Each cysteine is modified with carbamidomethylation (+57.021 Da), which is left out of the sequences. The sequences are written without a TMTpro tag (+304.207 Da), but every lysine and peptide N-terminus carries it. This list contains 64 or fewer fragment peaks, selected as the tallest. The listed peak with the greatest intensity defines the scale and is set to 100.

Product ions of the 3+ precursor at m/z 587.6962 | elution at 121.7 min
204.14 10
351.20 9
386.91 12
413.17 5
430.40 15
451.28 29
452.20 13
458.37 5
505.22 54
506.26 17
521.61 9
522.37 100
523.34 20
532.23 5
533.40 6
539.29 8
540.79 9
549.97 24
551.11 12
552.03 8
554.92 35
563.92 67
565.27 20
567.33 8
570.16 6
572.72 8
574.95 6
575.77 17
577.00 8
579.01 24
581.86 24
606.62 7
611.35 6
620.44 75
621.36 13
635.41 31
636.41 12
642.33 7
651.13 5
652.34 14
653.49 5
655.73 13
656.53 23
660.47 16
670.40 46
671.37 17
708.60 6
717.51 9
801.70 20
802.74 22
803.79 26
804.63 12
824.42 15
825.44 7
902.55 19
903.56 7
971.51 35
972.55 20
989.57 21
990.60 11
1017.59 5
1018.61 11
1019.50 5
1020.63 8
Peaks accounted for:
  451.28 y(1)+ +K
  522.37 y(2)+ +A
  635.41 y(3)+ +L
  386.91 y(4)++ +H
  430.40 y(5)++ +S
  660.47 b(3)+ +ILE
  902.55 b(5)+ +LE
  989.57 b(6)+ +S
  563.92 b(7)++ +H
  620.44 b(8)++ +L
  642.33 b(3)-H2O+
  554.92 b(7)-H2O++
  611.35 b(8)-H2O++
  971.51 y(6)-NH3+ or b(6)-H2O+
  581.86 prec-H2O+++
  523.34 y(2)+ isotope
  636.41 y(3)+ isotope
  903.56 b(5)+ isotope
  990.60 b(6)+ isotope
Ranked matches:
- ILELESHLAK [0.99]
Modifications: only the fixed ones
Calculated monoisotopic mass: 1760.0693 Da
Error: -1.4 ppm
Matched intensity: 47%
Protein match: Hamartin (TSC1, Q92574)
Residues: 909-918
Organism: Homo sapiens
Neutral mass: 1760.067 Da
Residues whose order the peaks leave open: I1-E3, L4-E5

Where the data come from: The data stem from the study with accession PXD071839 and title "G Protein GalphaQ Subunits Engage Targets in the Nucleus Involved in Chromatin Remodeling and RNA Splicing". Taxon: Homo sapiens. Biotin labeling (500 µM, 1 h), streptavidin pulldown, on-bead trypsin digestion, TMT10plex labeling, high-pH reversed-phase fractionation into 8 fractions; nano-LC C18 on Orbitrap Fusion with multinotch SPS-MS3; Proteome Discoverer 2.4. The sample: strain: HEK293A; material: cells; extract: streptavidin pulldown of biotinylated proteins; multiplexed conditions: Galphaq(Q209L)-TurboID, Galphaq(wild type)-TurboID, TurboID-CaaX control. enzyme=trypsin. Instrument: Orbitrap Fusion; fragmentation: CID. The fragment scans are low resolution (about ±0.5 m/z).